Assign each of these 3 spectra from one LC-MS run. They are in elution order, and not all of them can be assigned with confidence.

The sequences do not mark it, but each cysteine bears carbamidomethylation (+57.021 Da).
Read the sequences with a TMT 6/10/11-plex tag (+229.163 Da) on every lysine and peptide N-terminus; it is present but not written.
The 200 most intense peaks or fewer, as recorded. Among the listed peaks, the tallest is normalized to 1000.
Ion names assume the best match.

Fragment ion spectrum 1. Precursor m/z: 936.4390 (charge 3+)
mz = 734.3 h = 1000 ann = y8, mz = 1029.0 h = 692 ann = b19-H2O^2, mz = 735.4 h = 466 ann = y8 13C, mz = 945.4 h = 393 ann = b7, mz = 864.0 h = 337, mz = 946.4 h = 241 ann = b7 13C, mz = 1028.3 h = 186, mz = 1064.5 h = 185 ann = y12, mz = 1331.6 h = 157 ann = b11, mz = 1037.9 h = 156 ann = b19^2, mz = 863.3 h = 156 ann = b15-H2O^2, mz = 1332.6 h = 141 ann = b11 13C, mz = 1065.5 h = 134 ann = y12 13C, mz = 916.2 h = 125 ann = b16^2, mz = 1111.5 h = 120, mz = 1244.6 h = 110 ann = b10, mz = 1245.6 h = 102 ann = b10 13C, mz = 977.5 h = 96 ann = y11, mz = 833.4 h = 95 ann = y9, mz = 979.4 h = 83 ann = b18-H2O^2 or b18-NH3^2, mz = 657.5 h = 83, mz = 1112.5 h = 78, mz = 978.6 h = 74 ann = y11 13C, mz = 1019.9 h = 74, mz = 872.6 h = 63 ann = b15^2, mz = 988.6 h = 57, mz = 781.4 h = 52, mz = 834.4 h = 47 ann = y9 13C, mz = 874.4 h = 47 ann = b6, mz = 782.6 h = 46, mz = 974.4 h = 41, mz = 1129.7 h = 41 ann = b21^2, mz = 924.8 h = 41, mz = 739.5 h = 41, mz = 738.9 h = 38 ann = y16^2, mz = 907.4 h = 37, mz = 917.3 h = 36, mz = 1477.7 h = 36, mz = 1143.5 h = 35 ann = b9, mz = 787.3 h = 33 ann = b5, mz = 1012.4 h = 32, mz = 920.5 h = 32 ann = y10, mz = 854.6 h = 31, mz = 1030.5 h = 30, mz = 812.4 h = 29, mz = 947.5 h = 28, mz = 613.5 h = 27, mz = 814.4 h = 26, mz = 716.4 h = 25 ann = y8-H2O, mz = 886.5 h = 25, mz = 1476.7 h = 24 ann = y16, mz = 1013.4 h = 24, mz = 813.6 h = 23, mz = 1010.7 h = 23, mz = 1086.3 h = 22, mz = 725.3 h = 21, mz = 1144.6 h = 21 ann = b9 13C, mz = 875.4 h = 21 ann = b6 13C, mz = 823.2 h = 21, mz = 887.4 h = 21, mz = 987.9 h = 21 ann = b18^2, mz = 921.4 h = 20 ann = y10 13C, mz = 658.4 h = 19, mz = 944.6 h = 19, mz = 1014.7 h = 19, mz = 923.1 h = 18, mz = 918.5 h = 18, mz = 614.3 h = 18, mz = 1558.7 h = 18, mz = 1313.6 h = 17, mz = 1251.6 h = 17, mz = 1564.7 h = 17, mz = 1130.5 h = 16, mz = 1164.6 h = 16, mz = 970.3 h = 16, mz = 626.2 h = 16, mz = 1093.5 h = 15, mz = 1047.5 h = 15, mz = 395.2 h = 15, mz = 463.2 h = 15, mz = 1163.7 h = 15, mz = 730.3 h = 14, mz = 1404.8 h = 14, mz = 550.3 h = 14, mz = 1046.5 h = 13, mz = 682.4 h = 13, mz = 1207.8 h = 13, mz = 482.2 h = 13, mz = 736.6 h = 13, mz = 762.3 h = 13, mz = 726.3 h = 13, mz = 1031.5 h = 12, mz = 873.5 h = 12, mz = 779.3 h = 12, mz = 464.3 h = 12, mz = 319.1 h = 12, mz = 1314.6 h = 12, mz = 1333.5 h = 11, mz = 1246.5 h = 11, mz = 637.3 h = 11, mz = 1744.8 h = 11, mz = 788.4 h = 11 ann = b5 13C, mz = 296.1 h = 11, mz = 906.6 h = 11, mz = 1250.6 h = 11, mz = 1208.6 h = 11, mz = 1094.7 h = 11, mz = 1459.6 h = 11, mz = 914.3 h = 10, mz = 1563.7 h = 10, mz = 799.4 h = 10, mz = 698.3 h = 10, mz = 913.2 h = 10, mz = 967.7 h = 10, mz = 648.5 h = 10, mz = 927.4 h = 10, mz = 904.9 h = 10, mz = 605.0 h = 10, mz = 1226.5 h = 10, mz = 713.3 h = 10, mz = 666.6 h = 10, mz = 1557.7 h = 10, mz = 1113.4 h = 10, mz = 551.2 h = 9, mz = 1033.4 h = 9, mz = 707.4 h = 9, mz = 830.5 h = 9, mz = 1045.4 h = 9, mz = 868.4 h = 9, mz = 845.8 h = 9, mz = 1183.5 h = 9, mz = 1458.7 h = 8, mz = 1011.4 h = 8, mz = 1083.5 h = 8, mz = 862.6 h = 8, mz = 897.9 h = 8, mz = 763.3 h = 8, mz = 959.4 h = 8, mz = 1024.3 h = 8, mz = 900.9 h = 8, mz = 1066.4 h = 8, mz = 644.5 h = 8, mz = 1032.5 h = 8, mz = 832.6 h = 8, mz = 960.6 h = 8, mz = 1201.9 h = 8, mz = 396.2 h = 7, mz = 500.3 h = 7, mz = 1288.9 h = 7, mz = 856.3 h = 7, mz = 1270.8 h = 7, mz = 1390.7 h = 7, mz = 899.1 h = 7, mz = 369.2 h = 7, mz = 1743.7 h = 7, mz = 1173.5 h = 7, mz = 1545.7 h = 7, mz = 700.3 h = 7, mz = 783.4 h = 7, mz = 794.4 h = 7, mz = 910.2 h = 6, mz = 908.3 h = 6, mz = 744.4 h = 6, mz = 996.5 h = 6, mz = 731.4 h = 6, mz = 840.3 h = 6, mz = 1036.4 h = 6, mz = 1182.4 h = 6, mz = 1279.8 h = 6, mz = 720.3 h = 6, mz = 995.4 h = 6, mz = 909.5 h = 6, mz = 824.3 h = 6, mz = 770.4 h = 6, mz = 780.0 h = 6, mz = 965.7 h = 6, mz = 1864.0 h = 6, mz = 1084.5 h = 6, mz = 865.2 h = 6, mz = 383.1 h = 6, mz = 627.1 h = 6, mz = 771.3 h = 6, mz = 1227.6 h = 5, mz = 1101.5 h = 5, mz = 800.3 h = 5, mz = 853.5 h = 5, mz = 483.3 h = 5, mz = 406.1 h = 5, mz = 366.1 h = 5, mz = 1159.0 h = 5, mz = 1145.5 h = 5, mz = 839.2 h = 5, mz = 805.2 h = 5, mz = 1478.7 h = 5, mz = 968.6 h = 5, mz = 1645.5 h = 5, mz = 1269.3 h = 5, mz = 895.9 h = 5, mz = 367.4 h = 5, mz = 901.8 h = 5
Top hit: SPS(fo)EESAPTTSPESVSGSVPSSGSSGR (0.45); else S(fo)PSEESAPTTSPESVSGSVPSSGSSGR (0.40)
From protein: UV excision repair protein RAD23 homolog A (RAD23A, P54725)
Protein's organism: Homo sapiens
Observed mass: 2806.295 Da

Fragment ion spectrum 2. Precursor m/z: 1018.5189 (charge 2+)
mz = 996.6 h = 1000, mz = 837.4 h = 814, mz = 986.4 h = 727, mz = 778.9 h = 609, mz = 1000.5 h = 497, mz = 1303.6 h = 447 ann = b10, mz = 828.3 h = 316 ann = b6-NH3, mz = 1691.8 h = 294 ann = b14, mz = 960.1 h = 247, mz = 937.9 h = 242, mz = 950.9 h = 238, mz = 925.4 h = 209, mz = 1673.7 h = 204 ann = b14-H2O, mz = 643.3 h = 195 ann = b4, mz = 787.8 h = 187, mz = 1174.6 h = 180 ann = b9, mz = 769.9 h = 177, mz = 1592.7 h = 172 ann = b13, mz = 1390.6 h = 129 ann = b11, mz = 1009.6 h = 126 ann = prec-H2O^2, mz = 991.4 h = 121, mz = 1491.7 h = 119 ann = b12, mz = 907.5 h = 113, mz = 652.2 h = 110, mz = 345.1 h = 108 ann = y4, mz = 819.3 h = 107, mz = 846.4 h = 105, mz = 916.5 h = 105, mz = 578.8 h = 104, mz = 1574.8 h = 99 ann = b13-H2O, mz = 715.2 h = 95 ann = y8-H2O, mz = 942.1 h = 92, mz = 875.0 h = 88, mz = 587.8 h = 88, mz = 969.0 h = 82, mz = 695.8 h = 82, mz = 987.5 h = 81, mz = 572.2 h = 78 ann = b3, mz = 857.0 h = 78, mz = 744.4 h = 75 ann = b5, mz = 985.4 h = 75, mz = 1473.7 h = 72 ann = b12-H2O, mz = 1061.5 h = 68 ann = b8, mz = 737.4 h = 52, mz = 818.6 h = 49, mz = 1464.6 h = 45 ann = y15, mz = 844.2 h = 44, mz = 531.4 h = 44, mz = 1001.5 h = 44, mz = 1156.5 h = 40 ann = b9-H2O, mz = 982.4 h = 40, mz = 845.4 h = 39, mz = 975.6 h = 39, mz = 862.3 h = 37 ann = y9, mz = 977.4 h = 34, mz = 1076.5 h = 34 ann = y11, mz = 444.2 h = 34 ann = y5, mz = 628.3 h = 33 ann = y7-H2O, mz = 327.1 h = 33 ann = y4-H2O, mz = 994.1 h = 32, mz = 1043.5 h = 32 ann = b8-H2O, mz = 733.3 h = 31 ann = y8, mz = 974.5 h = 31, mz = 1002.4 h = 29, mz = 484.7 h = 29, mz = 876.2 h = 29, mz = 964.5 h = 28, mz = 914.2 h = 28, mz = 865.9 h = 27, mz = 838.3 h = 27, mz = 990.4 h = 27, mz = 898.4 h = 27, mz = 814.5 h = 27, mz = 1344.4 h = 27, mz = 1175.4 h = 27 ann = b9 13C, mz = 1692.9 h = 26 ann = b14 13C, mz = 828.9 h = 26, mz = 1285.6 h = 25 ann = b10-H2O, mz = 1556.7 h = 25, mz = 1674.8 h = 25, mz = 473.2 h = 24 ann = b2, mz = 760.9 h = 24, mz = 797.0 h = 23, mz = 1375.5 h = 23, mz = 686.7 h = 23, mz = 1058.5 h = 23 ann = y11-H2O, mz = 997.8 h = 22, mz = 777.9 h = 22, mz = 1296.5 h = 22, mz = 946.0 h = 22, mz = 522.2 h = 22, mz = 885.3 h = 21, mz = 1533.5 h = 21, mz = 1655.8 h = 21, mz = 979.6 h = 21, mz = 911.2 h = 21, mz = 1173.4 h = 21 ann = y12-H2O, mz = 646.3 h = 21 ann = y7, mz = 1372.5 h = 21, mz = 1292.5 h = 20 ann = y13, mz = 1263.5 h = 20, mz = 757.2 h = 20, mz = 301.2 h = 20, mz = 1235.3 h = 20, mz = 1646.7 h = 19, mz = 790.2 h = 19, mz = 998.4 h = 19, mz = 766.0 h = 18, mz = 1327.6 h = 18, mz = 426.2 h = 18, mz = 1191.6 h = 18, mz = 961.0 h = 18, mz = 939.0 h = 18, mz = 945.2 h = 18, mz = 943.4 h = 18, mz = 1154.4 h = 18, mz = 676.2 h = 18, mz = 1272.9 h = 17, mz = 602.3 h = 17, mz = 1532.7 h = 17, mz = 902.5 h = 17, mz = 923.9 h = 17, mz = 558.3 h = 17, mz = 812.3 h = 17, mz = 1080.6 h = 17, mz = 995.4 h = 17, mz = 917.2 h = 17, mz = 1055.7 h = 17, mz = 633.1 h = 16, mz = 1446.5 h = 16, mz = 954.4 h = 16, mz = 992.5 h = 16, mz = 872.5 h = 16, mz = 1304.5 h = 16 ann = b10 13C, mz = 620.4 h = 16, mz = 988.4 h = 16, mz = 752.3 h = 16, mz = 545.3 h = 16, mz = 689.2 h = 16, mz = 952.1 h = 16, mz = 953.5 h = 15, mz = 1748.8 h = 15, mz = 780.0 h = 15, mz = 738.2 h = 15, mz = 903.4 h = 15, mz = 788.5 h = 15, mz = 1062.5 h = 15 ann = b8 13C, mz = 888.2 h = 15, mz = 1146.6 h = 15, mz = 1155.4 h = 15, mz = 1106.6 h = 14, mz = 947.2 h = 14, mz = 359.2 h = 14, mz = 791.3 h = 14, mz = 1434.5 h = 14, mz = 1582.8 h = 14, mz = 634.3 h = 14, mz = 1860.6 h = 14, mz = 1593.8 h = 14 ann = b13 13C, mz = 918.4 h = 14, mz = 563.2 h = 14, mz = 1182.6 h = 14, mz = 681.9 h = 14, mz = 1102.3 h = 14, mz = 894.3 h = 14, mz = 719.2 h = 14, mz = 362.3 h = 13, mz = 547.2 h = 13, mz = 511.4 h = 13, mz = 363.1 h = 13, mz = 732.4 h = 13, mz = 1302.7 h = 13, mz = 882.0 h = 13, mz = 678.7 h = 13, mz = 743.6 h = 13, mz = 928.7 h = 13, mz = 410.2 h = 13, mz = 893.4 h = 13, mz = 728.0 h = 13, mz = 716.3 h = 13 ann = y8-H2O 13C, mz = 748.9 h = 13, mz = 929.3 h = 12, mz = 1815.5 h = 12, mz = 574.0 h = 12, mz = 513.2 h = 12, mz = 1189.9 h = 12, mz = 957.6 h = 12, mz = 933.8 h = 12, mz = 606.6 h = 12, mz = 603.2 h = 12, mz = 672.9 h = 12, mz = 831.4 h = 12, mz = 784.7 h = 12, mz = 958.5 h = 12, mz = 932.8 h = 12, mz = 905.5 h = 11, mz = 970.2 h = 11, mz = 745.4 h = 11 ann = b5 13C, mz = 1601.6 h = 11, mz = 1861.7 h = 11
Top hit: ENVATTDTLESTTVGTS(-h2o)V (0.35); else ENVATTDTLESTTVGT(-h2o)SV (0.30); else ENVATTDTLEST(-h2o)TVGTSV (0.10)
Observed mass: 2035.023 Da

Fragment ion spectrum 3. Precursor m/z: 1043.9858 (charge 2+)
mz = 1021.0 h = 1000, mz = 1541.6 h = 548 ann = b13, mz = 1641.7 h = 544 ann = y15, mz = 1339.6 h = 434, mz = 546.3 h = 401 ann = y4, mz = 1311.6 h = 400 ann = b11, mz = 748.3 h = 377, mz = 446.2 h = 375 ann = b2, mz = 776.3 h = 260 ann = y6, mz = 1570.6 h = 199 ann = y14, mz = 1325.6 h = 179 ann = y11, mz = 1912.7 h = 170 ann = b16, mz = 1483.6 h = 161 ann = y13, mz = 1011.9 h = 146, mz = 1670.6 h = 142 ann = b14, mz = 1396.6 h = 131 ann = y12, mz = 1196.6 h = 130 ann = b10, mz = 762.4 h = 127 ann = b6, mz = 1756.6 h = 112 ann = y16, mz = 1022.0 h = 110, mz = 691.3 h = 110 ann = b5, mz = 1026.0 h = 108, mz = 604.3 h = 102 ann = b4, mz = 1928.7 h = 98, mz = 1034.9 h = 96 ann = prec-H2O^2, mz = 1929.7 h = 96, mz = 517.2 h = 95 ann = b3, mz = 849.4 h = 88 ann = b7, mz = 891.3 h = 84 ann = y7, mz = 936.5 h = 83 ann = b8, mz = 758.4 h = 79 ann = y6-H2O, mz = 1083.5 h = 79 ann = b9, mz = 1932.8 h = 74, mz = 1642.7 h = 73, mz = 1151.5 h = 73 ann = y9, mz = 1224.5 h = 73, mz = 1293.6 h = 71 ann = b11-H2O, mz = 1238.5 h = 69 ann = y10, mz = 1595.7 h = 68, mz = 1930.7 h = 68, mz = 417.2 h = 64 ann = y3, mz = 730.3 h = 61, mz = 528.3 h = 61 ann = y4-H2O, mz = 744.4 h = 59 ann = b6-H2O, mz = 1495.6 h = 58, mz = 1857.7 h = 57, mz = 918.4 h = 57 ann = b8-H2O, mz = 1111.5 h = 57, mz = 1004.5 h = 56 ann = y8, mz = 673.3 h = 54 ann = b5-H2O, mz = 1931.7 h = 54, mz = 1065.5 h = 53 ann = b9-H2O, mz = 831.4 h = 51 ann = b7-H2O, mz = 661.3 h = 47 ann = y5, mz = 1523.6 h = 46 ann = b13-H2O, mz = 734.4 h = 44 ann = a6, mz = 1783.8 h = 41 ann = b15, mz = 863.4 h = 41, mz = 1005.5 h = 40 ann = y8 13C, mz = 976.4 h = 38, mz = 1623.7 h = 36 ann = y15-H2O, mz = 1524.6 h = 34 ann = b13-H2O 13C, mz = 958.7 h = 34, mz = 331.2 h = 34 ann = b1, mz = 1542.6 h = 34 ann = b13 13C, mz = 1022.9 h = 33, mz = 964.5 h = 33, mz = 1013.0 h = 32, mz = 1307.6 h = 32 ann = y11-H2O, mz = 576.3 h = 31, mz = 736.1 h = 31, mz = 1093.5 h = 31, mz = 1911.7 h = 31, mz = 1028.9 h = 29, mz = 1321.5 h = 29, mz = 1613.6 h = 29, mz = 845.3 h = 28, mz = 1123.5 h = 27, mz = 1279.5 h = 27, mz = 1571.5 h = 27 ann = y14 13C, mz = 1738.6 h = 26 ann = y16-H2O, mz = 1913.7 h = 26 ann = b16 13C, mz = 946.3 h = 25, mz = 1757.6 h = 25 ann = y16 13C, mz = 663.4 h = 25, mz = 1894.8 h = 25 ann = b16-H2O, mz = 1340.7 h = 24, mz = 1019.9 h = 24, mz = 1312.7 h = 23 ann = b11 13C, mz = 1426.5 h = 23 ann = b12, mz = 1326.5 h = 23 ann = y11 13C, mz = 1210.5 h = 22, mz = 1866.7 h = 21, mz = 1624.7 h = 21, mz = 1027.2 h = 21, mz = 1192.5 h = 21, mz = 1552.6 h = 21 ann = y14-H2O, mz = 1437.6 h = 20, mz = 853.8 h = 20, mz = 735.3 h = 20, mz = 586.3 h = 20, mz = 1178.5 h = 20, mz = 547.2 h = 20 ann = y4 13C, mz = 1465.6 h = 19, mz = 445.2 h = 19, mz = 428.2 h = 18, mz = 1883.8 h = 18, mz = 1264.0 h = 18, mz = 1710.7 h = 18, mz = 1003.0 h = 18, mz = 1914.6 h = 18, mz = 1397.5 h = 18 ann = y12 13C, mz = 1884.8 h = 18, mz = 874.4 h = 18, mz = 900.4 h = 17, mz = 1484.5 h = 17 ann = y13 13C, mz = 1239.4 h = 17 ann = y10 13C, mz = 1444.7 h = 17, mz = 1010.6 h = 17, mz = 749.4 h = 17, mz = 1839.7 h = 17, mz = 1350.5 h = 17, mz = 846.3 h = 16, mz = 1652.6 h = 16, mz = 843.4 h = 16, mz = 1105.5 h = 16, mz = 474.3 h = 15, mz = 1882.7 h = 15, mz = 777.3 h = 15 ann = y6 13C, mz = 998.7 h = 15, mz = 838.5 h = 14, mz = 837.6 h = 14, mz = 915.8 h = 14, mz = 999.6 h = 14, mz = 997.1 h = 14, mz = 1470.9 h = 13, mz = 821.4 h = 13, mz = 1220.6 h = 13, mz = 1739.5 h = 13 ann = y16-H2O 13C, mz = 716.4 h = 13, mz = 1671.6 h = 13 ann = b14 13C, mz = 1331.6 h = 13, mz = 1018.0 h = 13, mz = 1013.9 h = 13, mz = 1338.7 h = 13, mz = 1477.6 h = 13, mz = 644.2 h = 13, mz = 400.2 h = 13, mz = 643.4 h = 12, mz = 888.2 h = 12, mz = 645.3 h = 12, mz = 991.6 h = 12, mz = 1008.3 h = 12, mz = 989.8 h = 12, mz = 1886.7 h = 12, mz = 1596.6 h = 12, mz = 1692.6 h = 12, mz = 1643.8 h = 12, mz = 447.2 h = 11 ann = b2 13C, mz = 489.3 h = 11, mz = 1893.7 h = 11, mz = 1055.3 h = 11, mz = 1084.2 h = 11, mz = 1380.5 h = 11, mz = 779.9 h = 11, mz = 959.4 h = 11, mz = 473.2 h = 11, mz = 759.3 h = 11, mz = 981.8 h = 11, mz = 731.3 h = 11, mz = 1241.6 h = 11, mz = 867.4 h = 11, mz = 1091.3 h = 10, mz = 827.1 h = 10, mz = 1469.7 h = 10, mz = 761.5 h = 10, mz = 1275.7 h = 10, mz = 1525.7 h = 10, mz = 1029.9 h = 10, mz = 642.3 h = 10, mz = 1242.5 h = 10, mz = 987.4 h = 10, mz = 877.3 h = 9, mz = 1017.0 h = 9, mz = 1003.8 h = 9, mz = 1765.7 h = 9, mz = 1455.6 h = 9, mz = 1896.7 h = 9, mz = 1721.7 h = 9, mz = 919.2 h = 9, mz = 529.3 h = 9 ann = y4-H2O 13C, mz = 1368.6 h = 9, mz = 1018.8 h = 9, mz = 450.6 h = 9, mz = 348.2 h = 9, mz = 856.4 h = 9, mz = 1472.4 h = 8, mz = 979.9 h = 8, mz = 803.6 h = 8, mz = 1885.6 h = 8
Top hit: TDASSASSFLDS(fo)DELER (0.60); else TDASSASS(fo)FLDSDELER (0.20)
Observed mass: 2085.957 Da

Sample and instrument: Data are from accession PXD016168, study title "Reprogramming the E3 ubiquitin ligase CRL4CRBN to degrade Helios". Material from Homo sapiens was analysed. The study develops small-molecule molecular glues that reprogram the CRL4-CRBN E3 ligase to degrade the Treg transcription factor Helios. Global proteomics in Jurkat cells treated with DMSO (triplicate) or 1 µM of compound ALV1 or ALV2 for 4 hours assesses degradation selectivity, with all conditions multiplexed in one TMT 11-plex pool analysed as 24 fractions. Recorded for this sample: run type: fraction series; strain: Jurkat; material: cells; health: T-cell acute lymphoblastic leukemia cell line; time: 4 hours; tmt channels: vehicle (DMSO) x3, ALV1 1 µM, ALV2 1 µM; fraction: 4. Peptides were generated by digestion with trypsin. Run on Orbitrap Fusion Lumos, fragmented with CID. Fragments were measured at unit resolution, so match them within 0.5 m/z.